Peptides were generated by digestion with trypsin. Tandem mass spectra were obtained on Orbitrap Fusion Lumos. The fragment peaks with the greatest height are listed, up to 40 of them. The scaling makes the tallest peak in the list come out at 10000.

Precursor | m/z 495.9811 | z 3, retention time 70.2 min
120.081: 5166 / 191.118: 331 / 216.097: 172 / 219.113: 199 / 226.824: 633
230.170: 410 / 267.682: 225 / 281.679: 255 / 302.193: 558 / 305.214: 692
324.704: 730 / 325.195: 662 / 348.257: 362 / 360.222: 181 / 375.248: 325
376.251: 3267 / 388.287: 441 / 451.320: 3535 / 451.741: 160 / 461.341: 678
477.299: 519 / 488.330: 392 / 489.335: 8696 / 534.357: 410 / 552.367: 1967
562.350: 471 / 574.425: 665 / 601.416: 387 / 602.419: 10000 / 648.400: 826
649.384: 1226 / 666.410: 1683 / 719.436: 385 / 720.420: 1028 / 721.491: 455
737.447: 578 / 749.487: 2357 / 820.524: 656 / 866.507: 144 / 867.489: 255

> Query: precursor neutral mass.
Taking the proton mass 1.00728 off the m/z and then multiplying by 3 gives 1484.921 Da.

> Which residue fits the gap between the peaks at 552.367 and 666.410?
Gap 114.043: asparagine (N), residue mass 114.043.

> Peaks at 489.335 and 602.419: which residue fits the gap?
The peaks are 113.084 apart, matching leucine or isoleucine (L/I) with residue mass 113.084.

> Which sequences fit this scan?
[+304.2071]-AIIFANTK[+304.2071] (0.99)

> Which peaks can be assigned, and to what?
y1 (451.320), y2 (552.367), y3 (666.410), y4 (737.447), b1 (376.251), b2 (489.335), b3 (602.419), b4 (749.487), b5 (820.524), y2-H2O (534.357), y2-H2O 2+ (267.682), y3-H2O (648.400), y3-NH3 (649.384), y3-H2O 2+ (324.704), y3-NH3 2+ (325.195), y4-H2O (719.436), y4-NH3 (720.420), y4-H2O 2+ (360.222), y5-H2O (866.507), y5-NH3 (867.489), a1 (348.257), a2 (461.341), a3 (574.425), a4 (721.491), internal FA-CO (191.118), internal NT (216.097), internal FA (219.113), imm F (120.081), intact tag (305.214)

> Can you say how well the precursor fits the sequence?
The m/z should be 495.9810 in theory, so the error is +0.2 ppm.

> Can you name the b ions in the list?
b1, b2, b3, b4 and b5.